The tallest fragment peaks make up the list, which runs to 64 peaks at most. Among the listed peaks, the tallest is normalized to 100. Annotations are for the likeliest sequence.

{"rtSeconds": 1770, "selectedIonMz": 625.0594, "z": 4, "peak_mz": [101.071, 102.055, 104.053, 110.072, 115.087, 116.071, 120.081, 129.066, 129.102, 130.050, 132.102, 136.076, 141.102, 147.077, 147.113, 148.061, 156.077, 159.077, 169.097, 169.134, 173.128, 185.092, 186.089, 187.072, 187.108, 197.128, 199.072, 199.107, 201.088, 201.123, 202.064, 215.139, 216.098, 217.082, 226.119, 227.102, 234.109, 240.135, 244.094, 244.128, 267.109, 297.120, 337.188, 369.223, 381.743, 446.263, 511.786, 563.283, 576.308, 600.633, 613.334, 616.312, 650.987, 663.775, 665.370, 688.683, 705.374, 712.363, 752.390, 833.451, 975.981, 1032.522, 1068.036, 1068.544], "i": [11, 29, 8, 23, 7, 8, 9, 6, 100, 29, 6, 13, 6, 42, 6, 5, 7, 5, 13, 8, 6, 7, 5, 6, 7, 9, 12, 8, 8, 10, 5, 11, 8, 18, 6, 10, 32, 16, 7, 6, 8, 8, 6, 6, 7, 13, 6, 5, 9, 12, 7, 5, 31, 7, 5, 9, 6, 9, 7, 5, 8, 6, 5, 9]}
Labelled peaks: 147.077 [y1]; 234.109 [y2]; 381.743 [b6++]; 446.263 [b7++]; 511.786 [b8++]; 576.308 [b9++]; 975.981 [b16++]; 650.987 [b16+++]; 1032.522 [b17++]; 688.683 [b17+++]; 1068.036 [b18++]; 712.363 [b18+++]; 129.066 [y1-H2O]; 130.050 [y1-NH3]; 216.098 [y2-H2O]; 217.082 [y2-NH3]; 101.071 [immonium Q]; 102.055 [immonium E]; 104.053 [immonium M]; 110.072 [immonium H]; 1068.544 [b18++ M+1]
Peptide candidates: {"LRKVQHEMEEAQERADIAESQ": "very likely"}
Mods: none; Formula: C102H169N33O38S; Calculated mass: 2496.2027 Da; Intensity explained: 43%; Bond coverage: 9 of 20; Precursor neutral mass: 2496.208 Da

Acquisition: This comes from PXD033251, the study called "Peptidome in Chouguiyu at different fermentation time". Material from Siniperca chuatsi was analysed. Sample conditions: material: fermented fish (Chouguiyu); treatment: spontaneous fermentation; time: 8 days fermentation; extract: peptide extract (0.01 M HCl, ethanol deproteinised). Protease treatment was omitted before the peptides were measured. Measured on Q Exactive HF (HCD).